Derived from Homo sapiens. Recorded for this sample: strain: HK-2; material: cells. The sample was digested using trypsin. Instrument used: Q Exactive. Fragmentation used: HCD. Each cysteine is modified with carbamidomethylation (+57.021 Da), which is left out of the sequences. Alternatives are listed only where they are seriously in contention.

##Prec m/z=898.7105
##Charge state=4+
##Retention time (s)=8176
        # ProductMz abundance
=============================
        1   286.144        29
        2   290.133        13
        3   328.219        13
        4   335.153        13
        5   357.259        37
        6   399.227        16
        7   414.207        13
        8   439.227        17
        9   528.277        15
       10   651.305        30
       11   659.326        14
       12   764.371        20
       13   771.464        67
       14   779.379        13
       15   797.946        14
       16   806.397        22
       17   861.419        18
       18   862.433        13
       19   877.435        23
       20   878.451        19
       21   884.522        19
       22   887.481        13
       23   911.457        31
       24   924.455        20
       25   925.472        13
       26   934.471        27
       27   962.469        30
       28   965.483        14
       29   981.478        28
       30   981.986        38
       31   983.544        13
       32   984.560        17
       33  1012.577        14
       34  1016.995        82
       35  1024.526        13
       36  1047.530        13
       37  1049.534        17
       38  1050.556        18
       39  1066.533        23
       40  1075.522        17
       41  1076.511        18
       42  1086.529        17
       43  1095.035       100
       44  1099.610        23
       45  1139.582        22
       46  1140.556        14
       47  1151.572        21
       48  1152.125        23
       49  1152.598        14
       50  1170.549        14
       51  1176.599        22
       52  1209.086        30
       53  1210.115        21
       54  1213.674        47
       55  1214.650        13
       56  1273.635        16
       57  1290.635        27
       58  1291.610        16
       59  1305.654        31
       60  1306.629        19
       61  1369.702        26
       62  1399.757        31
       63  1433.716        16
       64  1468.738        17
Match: AVAGASAMFAGLQDLGVANGEDLKETLTNCTEPLK - very high
Modifications: only the fixed ones; Theoretical neutral mass: 3590.7596 Da; Mass error: +14.8 ppm; Backbone bonds with an ion: 17 of 34; Protein match: Isoform 2 of Negative elongation factor B (NELFB, Q8WX92-2); Location: 42-76; Stretches of unproven order: A1-A7, G11-L12, G20-L23, T26-L27, N29-K35
Marked peaks: b6-18 439.23, b7 528.28, b8 659.33, b9 806.40, y7 861.42, b10 877.44, y16^2 924.46, y8 962.47, y17^2 981.48, y17^2+i 981.99, y18^2 1017.00, b12 1047.53, y19^2 1066.53, y20-17^2 1086.53, y20^2 1095.04, y21^2 1151.57, y10 1176.60, y22^2 1209.09, b14 1290.64, y11 1305.65, b27-18^2 1306.63, y12 1433.72